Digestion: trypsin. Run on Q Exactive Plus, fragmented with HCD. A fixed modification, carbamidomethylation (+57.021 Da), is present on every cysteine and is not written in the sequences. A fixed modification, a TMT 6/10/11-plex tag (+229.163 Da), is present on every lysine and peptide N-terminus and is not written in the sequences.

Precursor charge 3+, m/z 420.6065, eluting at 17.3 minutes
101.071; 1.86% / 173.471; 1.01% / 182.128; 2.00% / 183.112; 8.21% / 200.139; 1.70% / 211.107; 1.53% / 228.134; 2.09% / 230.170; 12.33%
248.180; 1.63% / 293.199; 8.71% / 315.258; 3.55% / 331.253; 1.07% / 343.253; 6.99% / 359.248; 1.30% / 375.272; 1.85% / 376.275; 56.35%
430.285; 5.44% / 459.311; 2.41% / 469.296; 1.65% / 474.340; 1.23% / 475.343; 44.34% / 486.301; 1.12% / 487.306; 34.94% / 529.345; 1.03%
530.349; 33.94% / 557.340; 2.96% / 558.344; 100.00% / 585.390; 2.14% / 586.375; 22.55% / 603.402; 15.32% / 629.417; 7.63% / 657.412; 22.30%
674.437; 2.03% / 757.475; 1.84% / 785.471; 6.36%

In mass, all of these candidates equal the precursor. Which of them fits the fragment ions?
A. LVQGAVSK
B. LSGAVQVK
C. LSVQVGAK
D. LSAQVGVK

Option: B; peptide: LSGAVQVK. Number of matched b and y ions: 2 for A, 9 for B, 6 for C and 5 for D.

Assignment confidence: confident
Explained peaks:
376.28,y1
475.34,y2
603.40,y3
343.25,b1
430.29,b2
487.31,b3
558.34,b4
657.41,b5
785.47,b6
359.25,y1-NH3
585.39,y3-H2O
586.38,y3-NH3
469.30,b3-H2O
315.26,a1
459.31,a3
530.35,a4
629.42,a5
757.48,a6
200.14,internal VQ-CO
228.13,internal VQ
101.07,imm(Q)
230.17,tag ion